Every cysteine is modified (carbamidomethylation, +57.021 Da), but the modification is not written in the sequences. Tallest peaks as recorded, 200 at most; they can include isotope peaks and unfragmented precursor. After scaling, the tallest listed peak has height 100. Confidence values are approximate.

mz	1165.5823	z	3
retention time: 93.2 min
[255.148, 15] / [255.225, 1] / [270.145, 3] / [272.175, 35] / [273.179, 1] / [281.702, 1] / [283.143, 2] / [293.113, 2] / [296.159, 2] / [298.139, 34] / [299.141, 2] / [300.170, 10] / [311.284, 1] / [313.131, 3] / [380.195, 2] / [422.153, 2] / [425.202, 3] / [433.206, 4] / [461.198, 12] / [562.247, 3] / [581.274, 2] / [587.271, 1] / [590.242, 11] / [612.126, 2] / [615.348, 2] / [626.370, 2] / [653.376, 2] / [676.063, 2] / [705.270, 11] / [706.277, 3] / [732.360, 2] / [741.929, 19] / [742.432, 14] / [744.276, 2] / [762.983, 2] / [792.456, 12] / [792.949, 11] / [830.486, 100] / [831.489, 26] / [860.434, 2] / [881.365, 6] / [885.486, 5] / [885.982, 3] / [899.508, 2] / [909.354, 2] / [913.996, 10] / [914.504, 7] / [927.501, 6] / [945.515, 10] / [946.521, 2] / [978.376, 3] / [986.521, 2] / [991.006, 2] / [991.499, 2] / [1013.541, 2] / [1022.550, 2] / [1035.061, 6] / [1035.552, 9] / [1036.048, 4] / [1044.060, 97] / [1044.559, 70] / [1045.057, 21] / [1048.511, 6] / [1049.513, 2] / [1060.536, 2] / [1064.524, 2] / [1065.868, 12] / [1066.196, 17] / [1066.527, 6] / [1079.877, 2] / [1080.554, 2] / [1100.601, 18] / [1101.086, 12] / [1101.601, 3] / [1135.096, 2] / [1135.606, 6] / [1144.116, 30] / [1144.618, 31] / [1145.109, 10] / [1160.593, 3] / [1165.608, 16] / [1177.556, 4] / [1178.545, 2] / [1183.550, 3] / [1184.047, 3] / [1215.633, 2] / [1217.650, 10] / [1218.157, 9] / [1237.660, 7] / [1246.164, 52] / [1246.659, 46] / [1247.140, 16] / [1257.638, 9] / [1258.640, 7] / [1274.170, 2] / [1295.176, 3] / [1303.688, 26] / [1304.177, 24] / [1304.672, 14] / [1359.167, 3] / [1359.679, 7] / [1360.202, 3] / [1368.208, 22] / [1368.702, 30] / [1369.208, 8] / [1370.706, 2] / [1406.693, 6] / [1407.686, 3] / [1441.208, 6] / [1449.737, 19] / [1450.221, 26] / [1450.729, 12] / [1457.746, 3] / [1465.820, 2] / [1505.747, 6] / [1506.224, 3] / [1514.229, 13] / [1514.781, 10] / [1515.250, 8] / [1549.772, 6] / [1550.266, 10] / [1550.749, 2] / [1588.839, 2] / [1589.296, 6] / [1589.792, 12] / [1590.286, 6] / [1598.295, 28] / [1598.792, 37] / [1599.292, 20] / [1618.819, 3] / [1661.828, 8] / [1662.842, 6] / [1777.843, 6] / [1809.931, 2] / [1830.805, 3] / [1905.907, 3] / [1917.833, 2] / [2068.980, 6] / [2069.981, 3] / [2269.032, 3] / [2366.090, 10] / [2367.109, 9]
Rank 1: WLPAEYEDGFSLPYGWTPGVKRN[Deamidated]GFPVALAR
Est. probability: 0.99
Mods: deamidation on N23
Error: -6.0 ppm
Protein: Myeloperoxidase (MPO, P05164)
Protein positions: 198-228
Precursor neutral mass: 3493.725 Da
Order not fixed by the main ion series: W1-L2, A4-E5, P13-Y14, P18-R22, G24-R31
Fragment assignments:
830.486,y8
945.515,y9
741.929,y14++
792.456,y15++
885.486,y16++
913.996,y17++
1044.060,y19++
1100.601,y20++
1144.116,y21++
1217.650,y22++
1246.164,y23++
1303.688,y24++
1368.208,y25++
1449.737,y26++
1549.772,y28++
1598.295,y29++
1065.868,y29+++
300.170,b2
1465.820,y14-NH3
986.521,y18-H2O++
1035.061,y19-H2O++
1035.552,y19-NH3++
1135.606,y21-NH3++
1237.660,y23-NH3++
1295.176,y24-NH3++
1359.679,y25-NH3++
1441.208,y26-NH3++
1505.747,y27-NH3++
1589.296,y29-H2O++
272.175,a2
293.113,int EY
298.139,int PAE
422.153,int EYE
461.198,int PAEY
590.242,int PAEYE
653.376,int PGVKRN[Deamidated]
705.270,int PAEYED
273.179,a2 M+1
299.141,int PAE M+1
706.277,int PAEYED M+1
742.432,y14++ M+1
831.489,y8 M+1
885.982,y16++ M+1
914.504,y17++ M+1
946.521,y9 M+1
1036.048,y19-NH3++ M+1
1044.559,y19++ M+1
1045.057,y19++ M+2
1066.196,y29+++ M+1
1066.527,y29+++ M+2
1144.618,y21++ M+1
1218.157,y22++ M+1
1246.659,y23++ M+1
1368.702,y25++ M+1
1369.208,y25++ M+2
1550.266,y28++ M+1
1589.792,y29-H2O++ M+1
1590.286,y29-H2O++ M+2
1598.792,y29++ M+1
1599.292,y29++ M+2

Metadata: The sample was sourced from Homo sapiens. Protease used: trypsin. Peptides were fragmented with HCD.